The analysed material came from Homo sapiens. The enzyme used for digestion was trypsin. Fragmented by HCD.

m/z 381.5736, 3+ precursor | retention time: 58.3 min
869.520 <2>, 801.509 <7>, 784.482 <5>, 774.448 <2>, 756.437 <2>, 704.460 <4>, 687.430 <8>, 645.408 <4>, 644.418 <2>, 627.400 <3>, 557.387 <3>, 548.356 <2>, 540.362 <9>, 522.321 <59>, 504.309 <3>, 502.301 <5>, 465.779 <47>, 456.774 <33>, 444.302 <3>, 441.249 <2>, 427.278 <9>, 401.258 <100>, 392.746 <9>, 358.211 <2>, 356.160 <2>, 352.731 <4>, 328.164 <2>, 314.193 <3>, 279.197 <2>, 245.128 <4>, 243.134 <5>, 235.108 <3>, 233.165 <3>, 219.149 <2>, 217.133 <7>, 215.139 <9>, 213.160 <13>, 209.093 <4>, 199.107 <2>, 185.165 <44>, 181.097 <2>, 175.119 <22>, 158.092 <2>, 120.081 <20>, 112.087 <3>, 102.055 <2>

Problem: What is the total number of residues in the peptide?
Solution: 9 residues long.

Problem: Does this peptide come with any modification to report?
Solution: No modification to report.

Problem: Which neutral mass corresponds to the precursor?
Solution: 1141.699 Da. Working: subtract the proton mass 1.00728 from the m/z, then multiply by 3.

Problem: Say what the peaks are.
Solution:
y1 +R 175.119
y3 +LR 444.302
y4 +L 557.387
y4++ 279.197
y5 +F 704.460
y5++ 352.731
y6 +P 801.509
y6++ 401.258
y7++ +E 465.779
y8++ +L 522.321
b2 +VL 213.160
y1-NH3 158.092
y2-NH3 314.193
y3-NH3 427.278
y4-NH3 540.362
y5-NH3 687.430
y6-NH3 784.482
y6-NH3++ 392.746
y7-H2O++ 456.774
a2 185.165
internal LE-CO 215.139
internal PF-CO 217.133
internal LE 243.134
internal PF 245.128
internal PFL 358.211
internal PFLLR 627.400
immonium E 102.055
immonium R-NH3 112.087
immonium F 120.081

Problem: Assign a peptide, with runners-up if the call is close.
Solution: VLEPFLLRR, 0.99

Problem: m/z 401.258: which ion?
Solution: The annotation at m/z 401.258 is y6++, which stands for the last 6 residues (PFLLRR), charge 2+.